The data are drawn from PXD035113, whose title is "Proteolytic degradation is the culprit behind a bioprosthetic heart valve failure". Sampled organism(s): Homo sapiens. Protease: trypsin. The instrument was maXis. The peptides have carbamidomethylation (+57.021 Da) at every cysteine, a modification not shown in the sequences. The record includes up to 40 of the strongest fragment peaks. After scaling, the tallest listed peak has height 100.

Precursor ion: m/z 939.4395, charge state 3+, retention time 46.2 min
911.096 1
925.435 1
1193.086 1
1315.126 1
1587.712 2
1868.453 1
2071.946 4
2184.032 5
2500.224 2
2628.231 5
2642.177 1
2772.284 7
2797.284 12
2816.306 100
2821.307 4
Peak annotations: {"y18": 2071.95, "y21(2+) +TVI": 1193.09, "y22 +D": 2500.22, "y23 +Q": 2628.23, "b15": 1587.71, "b24": 2642.18, "p": 2816.31}
ID: STQDTVIALDALSAYWIASHTTEER plus a potassium ion in place of a proton (+37.956 Da), site not determined [0.40]
Measured neutral mass: 2815.297 Da